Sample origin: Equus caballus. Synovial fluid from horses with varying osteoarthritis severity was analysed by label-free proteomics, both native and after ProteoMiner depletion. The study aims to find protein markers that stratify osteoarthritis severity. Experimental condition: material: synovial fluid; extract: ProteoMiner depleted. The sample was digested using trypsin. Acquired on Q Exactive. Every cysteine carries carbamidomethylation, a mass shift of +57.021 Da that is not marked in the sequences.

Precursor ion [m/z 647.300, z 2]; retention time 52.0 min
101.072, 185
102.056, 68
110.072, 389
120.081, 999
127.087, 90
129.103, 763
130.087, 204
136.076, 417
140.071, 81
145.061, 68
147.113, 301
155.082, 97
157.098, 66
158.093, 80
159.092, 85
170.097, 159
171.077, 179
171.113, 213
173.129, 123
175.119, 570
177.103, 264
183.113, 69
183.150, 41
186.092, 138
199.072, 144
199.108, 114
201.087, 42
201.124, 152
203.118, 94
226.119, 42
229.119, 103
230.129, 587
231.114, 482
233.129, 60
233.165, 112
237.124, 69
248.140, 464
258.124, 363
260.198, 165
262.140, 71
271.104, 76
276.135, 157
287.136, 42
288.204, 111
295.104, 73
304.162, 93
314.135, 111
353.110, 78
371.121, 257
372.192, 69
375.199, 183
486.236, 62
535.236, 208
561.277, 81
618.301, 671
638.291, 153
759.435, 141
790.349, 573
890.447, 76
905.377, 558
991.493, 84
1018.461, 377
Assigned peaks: y1 +R = 175.119 | y2 +E = 304.162 | y3 +A = 375.199 | y5 +GW = 618.301 | y7 +GD = 790.349 | y8 +D = 905.377 | y9 +L = 1018.461 | b2 +QF = 276.135 | y1-NH3 = 158.093 | y2-NH3 = 287.136 | b2-H2O = 258.124 | b3-NH3 = 372.192 | b4-H2O = 486.236 | a1 = 101.072 | a2 = 248.140 | p-H2O^2 = 638.291 | internal-AE = 201.087 | internal-LD-CO = 201.124 | internal-LD = 229.119 | E immonium = 102.056 | F immonium = 120.081 | W immonium = 159.092
Shortlist:
#1 QFLDGDGWAER [0.99]
Modifications: none; Matched intensity: 47%; Bond coverage: 7 of 10; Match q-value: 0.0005; Neutral mass: 1292.585 Da; Termini: one end was not made by the enzyme; Stretches of unproven order: Q1-F2, G5-D6, G7-W8